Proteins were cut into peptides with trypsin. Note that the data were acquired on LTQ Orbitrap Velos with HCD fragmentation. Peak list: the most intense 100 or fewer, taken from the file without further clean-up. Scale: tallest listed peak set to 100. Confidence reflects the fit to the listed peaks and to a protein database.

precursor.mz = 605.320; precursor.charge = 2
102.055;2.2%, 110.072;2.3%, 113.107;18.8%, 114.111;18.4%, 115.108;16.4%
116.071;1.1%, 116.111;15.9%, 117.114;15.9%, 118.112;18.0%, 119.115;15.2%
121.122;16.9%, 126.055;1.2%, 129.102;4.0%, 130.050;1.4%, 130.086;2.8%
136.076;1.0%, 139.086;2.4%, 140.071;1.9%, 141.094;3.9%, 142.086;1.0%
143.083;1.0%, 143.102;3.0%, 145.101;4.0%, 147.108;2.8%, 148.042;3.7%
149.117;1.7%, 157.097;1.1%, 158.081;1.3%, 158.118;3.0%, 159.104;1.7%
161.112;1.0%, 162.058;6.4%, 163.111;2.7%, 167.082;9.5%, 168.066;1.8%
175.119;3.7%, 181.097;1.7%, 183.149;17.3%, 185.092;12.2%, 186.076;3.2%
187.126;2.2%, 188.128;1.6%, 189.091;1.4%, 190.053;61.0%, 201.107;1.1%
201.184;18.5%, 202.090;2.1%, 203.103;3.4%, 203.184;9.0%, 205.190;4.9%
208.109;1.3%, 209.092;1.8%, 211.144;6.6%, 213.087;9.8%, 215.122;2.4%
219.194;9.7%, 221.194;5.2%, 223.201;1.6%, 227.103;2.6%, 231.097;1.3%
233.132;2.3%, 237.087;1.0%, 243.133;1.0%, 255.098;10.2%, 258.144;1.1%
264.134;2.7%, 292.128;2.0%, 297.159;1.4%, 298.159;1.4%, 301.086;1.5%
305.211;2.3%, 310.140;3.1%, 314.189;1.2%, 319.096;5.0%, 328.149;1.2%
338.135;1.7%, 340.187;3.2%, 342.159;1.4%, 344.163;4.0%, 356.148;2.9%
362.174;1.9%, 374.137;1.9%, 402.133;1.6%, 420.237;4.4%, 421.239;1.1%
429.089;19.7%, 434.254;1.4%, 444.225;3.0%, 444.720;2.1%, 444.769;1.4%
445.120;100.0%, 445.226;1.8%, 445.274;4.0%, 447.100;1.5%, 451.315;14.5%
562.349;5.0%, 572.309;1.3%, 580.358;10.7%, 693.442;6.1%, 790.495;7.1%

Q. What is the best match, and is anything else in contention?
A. (ac)-M(ox)ETPLEK(itraq8)
Posterior probability: 99%

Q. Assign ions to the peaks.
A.
- y1, 451.32
- y2, 580.36
- y3, 693.44
- y4, 790.50
- b1, 190.05
- b2, 319.10
- y2-H2O, 562.35
- b2-CH4SO, 255.10
- b2-H2O, 301.09
- b3-CH4SO, 356.15
- b3-H2O, 402.13
- a1, 162.06
- int ETP-H2O, 310.14
- int ETP, 328.15
- int PLE, 340.19
- imm. E, 102.06
- tag ion, 305.21
- reporter, 113.11
- reporter, 114.11
- reporter, 115.11
- reporter, 116.11
- reporter, 117.11
- reporter, 118.11
- reporter, 119.12
- reporter, 121.12

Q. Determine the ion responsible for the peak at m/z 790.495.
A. Identity of m/z 790.495: y4 - the last 4 residues (PLEK), charge 1+.

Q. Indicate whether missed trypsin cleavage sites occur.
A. Zero missed sites.